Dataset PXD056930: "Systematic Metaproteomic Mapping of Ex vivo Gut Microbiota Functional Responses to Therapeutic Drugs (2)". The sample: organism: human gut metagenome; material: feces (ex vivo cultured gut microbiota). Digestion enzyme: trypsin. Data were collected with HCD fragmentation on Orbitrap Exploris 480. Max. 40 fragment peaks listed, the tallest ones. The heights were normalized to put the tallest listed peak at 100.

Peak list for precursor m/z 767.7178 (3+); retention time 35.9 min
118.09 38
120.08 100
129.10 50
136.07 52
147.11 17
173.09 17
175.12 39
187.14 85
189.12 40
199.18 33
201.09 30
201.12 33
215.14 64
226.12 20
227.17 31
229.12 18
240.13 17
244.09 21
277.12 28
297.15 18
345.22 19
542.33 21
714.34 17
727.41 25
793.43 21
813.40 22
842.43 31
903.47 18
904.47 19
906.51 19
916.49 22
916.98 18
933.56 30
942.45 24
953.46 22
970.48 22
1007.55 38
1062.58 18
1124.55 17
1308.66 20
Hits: {"TLAEGQNVEFEIQDGQKGPAAV": "90%"}
Modified residues: none
Elemental formula: C99H157N27O36
Matched intensity: 60%
Bond coverage: 10 of 21
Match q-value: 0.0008
Stretches of unproven order: T1-L2, A3-N7, F10-I12, G15-Q16, K17-A20
Peak labels:
m/z 118.09: y1
m/z 120.08: Imm-F
m/z 173.09: int. AE-CO
m/z 187.14: a2
m/z 189.12: y2
m/z 201.09: int. AE
m/z 201.12: int. VE-CO
m/z 215.14: b2
m/z 226.12: int. GPA
m/z 229.12: int. VE
m/z 240.13: int. PAA
m/z 244.09: int. QD
m/z 277.12: int. EF
m/z 297.15: int. GPAA
m/z 542.33: y6
m/z 714.34: b7
m/z 727.41: y8
m/z 813.40: b8
m/z 842.43: y9
m/z 942.45: b9
m/z 953.46: y10-NH3
m/z 970.48: y10